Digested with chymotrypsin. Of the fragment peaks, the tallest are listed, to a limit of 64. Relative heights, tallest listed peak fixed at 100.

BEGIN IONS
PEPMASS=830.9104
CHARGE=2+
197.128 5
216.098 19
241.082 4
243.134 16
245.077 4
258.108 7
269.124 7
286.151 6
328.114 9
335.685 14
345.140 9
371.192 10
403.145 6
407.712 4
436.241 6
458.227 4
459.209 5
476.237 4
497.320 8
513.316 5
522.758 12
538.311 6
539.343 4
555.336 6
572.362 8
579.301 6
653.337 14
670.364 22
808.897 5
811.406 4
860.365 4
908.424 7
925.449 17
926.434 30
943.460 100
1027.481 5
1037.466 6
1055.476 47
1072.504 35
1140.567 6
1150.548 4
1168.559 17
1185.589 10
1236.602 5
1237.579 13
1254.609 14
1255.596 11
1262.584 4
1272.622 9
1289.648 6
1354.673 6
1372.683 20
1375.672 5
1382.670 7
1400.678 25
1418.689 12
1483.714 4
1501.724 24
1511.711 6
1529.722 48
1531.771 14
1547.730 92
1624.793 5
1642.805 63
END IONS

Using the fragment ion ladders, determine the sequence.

Precursor at m/z 830.9104 and 2+, hence neutral mass 1659.806 Da.

y series, read from the C-terminus, beginning at water plus a proton (19.018):
y ion 476.237: +457.219 = a gap (residues unknown)
y ion 1262.584: +786.347 = a gap (residues unknown)
y ion 1375.672: +113.088 = L/I
y ion 1531.771: +156.099 = R
The gap from the last y ion to the whole peptide (MH+) is 129.04, which corresponds to E

b fragments, read from the N-terminus, starting with one proton (1.007):
b2 286.151: +285.144 = a gap that could be E + R, or V + W
b4 555.336: +269.185 = a gap that could be L/I + R
b5 670.364: +115.028 = D
b ion 943.460: +273.096 = a gap that could be C(+57.02) + L/I, or S + W
b ion 1072.504: +129.044 = E
b ion 1185.589: +113.085 = L/I
b ion 1272.622: +87.033 = S
b ion 1400.678: +128.056 = Q
b ion 1529.722: +129.044 = E
Mass difference, last b ion to MH+ minus H2O: 113.08 = L/I

The complement of y 1262.584 lies 156.10 from b 555.336: R

These singly charged ions give only part of the sequence: ERLRD[273.096 Da]ELSQEL. L is written for L/I.

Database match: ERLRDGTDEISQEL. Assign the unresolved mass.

273.096 Da is GTD, whose residues add up to 273.096.
The peptide's calculated mass is 1659.806 Da.

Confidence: 99%
Peak identities: 216.098: int(SQ); 243.134: y2-H2O+; 245.077: int(DE); 258.108: int(QE); 269.124: b2-NH3+; 286.151: b2+; 345.140: int(SQE); 371.192: y3-H2O+; 403.145: int(GTDE); 458.227: y4-H2O+; 459.209: y4-NH3+; 476.237: y4+; 538.311: b4-NH3+; 555.336: b4+; 653.337: b5-NH3+; 670.364: b5+; 811.406: b7-NH3+; 925.449: b8-H2O+; 926.434: b8-NH3+; 943.460: b8+; 1055.476: b9-NH3+; 1072.504: b9+; 1168.559: b10-NH3+; 1185.589: b10+; 1254.609: b11-H2O+; 1255.596: b11-NH3+; 1262.584: y11+; 1272.622: b11+; 1372.683: a12+; 1375.672: y12+; 1382.670: b12-H2O+; 1400.678: b12+; 1501.724: a13+; 1511.711: b13-H2O+; 1529.722: b13+; 1531.771: y13+